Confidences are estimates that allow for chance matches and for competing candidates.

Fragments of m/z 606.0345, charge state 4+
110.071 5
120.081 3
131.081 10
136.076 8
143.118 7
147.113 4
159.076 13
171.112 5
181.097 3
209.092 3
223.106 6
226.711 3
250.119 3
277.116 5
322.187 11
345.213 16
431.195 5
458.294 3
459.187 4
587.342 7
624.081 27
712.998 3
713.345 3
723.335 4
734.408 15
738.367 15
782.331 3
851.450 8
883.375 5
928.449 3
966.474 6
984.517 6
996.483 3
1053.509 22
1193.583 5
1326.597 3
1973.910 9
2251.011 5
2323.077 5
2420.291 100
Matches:
#1 VANYC[Carbamidomethyl]STHLLEHITTN[Deamidated]EDFR, 85%
PTMs: carbamidomethylation on C5 and deamidation on N16 | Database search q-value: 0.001 | From protein: Protein phosphatase 1B (PPM1B, O75688) | Species: Homo sapiens | Stretches of unproven order: V1-A2, C5-H12, T15-N16, E17-D18, F19-R20
Annotation: 322.187 y2+, 782.331 y6+, 883.375 y7+, 1973.910 y16+, 712.998 y17+++, 2251.011 y18+, 171.112 b2+, 713.345 b12++, 928.449 b16++, 431.195 b4-NH3+, 143.118 a2+, 110.071 imm(H), 120.081 imm(F), 136.076 imm(Y)

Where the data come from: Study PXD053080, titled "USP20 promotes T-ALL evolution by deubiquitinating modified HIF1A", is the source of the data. Sample organism: Homo sapiens. Proteins were cut into peptides with trypsin. Mass spectrometer used: Orbitrap Exploris 480. Charge deconvolution was applied to those fragments whose charge was readable.